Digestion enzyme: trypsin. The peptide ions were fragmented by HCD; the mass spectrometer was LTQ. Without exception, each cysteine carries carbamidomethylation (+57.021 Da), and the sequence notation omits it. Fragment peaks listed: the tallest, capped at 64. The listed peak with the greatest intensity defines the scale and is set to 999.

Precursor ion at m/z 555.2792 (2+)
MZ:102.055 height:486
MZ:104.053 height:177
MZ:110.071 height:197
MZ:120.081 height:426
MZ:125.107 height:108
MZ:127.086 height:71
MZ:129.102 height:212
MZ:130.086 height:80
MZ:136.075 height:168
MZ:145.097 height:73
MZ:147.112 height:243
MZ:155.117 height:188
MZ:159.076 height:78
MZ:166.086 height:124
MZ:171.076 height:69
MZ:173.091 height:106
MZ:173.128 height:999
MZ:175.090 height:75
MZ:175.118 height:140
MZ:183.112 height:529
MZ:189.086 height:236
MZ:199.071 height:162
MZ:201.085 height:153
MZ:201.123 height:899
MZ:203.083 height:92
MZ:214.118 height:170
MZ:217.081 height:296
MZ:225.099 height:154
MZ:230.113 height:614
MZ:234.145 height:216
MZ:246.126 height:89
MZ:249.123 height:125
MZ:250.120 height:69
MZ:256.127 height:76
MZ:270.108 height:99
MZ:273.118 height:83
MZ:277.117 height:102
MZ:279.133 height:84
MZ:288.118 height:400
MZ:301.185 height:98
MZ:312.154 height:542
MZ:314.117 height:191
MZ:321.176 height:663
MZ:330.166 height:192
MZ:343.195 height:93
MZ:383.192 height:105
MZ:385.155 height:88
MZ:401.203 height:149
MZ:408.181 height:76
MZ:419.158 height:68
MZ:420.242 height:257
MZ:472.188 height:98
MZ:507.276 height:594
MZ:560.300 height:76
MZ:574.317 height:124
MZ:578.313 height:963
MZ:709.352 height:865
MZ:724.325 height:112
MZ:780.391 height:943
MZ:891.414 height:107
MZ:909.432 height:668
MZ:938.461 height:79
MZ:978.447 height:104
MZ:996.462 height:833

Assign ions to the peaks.
173.128 -> a2; 578.313 -> y6; 780.391 -> y8; 201.123 -> b2; 709.352 -> y7; 996.462 -> y10; 909.432 -> y9; 321.176 -> y3; 507.276 -> y5; 312.154 -> b3-H2O; 183.112 -> b2-H2O; 102.055 -> imm E; 288.118 -> int. SEA; 217.081 -> int. SE; 420.242 -> y4; 147.112 -> y1; 189.086 -> int. SE-CO; 234.145 -> y2; 129.102 -> y1-H2O; 330.166 -> b3; 104.053 -> imm M; 199.071 -> int. SE-H2O; 201.085 -> int. EA; 401.203 -> b4; 891.414 -> y9-H2O; 173.091 -> int. EA-CO; 383.192 -> b4-H2O; 978.447 -> y10-H2O; 270.108 -> int. SEA-H2O; 203.083 -> int. AM; 130.086 -> y1-NH3; 159.076 -> int. AS; 560.300 -> y6-H2O; 175.090 -> int. AM-CO; 419.158 -> int. SEAM

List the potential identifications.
{"LSEAMASVSSK": 0.99}

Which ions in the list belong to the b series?
b2, b3 and b4.

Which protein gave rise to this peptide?
DUF1216 domain-containing protein (At3g28830, A0A654FDI8), residues 433 to 443; it is shared, with other genes numbering 3.

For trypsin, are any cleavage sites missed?
Zero missed sites.

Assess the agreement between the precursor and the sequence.
Calculated m/z: 555.2790; error: +0.4 ppm.